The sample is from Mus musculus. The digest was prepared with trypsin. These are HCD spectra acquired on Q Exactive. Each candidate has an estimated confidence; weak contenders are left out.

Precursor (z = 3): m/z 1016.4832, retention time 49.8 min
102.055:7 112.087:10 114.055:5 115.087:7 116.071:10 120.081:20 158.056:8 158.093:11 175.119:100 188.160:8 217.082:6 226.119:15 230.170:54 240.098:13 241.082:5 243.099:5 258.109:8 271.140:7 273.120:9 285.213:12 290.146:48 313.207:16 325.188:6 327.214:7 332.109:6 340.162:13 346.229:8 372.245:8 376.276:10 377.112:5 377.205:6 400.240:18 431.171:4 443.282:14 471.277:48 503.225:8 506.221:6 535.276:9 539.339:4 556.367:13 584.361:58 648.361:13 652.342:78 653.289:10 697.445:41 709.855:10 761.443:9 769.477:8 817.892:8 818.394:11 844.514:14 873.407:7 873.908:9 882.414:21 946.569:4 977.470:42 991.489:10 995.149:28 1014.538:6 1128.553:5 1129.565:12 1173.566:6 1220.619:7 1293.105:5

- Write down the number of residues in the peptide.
  24 amino acid residues.

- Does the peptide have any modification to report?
  Yes, namely a TMT 6/10/11-plex tag on the N-terminus, oxidation on M1 and carbamidomethylation on C8.

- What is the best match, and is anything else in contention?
  [+229.1629]-M[+15.9949]SAIIFTC[+57.0215]DESEDIGRPQVFSEDR, probability 99%

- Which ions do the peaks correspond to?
  175.119 (y1), 652.342 (y11++), 584.361 (b4-CH4SO), 230.170 (intact tag), 290.146 (y2), 471.277 (b3-CH4SO), 977.470 (y8), 697.445 (b5-CH4SO), 995.149 (precursor-CH4SO+++), 882.414 (y15++), 120.081 (immonium F), 400.240 (b2-CH4SO), 226.119 (int. PQ), 844.514 (b6-CH4SO), 648.361 (b4), 158.093 (y1-NH3), 818.394 (y14++ iso1), 709.855 (y12++), 112.087 (immonium R-NH3), 653.289 (y5), 873.908 (y15-NH3++), 273.120 (y2-NH3), 761.443 (b5), 535.276 (b3), 817.892 (y14++), 873.407 (y15-H2O++), 327.214 (int. IGR), 1220.619 (b9-CH4SO), 102.055 (immonium E), 377.205 (b1), 506.221 (y4), 1173.566 (y10-NH3), 332.109 (int. DES), 217.082 (int. ES), 325.188 (int. PQV), 377.112 (int. TC[+57.0215]D)